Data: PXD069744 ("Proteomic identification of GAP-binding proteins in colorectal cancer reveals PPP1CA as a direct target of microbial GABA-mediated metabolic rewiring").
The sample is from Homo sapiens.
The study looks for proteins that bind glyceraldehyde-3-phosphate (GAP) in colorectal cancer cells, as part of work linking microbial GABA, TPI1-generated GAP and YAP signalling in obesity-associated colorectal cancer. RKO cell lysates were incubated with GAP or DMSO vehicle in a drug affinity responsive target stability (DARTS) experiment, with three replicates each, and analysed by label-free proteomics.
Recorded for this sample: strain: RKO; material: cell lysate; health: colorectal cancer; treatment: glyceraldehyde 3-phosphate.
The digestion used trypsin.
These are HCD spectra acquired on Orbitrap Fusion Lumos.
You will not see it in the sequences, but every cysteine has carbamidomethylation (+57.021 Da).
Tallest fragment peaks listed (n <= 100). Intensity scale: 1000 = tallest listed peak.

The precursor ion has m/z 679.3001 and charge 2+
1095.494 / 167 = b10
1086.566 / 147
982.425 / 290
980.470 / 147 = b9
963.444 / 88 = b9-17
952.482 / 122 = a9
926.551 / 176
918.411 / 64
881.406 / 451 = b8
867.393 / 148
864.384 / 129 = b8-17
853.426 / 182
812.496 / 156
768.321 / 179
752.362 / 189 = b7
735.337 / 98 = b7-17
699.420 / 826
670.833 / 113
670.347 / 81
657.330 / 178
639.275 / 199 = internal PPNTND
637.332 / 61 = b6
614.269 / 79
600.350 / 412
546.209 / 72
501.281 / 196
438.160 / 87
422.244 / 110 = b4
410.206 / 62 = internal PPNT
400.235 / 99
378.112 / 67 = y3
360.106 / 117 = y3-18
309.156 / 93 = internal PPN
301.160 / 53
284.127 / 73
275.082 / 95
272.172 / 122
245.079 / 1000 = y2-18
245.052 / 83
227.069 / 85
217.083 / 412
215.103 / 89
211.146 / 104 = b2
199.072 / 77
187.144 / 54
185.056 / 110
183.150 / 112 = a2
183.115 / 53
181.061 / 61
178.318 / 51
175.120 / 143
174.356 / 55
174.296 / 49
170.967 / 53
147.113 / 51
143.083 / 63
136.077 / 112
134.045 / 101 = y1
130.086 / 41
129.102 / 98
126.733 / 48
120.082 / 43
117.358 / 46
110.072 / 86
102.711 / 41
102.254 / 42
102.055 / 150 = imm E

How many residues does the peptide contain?
It contains 12 residues.

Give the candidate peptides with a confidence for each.
LPPNTNDEVDED
Match confidence: confident

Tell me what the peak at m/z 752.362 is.
The peak at m/z 752.362 comes from b7, that is, the first 7 residues (LPPNTND), charge 1+.